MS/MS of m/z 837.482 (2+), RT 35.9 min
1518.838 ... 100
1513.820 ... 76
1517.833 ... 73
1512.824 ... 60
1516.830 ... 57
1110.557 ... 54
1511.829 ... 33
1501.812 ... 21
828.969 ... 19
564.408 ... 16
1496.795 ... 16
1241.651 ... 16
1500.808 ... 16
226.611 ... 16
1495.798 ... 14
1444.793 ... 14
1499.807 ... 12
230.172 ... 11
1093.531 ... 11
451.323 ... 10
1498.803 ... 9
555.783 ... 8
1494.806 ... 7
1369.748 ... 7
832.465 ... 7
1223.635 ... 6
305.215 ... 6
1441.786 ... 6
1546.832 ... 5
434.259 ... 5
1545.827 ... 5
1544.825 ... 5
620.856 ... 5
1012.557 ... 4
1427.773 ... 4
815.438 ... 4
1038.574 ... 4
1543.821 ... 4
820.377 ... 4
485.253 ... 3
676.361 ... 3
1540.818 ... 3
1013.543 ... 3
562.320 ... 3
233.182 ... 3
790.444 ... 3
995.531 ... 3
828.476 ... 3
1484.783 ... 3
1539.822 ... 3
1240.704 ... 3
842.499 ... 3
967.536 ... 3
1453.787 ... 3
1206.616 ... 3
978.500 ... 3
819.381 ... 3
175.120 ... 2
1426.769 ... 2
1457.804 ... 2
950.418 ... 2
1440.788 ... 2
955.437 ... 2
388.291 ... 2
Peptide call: [+304.2071]-EQNRYDLK[+304.2071]
Reliability: 0.99
Other contenders: none
Matched intensity: 22%; Bonds covered: 7 of 7; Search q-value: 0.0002; Species: Mus musculus; Measured neutral mass: 1672.949 Da
Identified fragments: 305.215 = tag ion, 434.259 = b1+, 451.323 = y1+, 555.783 = b6++, 562.320 = b2+, 564.408 = y2+, 620.856 = y7++, 676.361 = b3+, 815.438 = b4-NH3+, 828.476 = prec-H2O++, 828.969 = prec-NH3++, 832.465 = b4+, 842.499 = y4+, 967.536 = a5+, 978.500 = b5-NH3+, 995.531 = b5+, 1093.531 = b6-NH3+, 1110.557 = b6+, 1206.616 = b7-NH3+, 1223.635 = b7+, 1240.704 = y7+

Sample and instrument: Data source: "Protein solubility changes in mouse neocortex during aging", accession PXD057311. The biological source of the sample is Mus musculus. Recorded for this sample: run type: fraction series; material: neocortex; fraction: basic pH fraction 64. The protease here was trypsin. Instrument = Orbitrap Exploris 480; fragmentation = HCD.